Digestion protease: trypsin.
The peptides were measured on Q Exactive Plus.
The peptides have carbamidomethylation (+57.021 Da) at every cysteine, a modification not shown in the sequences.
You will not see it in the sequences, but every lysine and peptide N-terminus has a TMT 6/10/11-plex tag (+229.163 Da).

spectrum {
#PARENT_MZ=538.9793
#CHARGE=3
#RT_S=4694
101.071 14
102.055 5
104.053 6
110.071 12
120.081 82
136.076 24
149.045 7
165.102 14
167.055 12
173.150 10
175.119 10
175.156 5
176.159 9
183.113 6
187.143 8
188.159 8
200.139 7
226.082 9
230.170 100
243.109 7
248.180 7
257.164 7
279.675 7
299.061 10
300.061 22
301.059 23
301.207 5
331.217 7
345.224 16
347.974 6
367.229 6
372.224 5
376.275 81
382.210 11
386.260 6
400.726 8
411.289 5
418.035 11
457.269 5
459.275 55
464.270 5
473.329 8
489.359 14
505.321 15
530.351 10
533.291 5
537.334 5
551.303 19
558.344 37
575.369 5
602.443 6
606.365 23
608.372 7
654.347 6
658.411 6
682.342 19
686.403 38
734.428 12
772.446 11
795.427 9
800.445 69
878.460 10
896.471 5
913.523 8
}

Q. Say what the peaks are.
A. 376.275 is y1 +K | 505.321 is y2 +E | 606.365 is y3 +T | 301.207 is b1 +A | 464.270 is b2 +Y | 551.303 is b3 +S | 682.342 is b4 +M | 795.427 is b5 +L | 896.471 is b6 +T | 533.291 is b3-H2O | 878.460 is b6-H2O | 654.347 is a4 | 102.055 is imm. E | 104.053 is imm. M | 136.076 is imm. Y | 230.170 is intact tag

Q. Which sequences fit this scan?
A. AYSMLTITEK [99%]

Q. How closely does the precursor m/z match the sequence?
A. Taking 538.9774 as the calculated m/z, the error equals +3.5 ppm.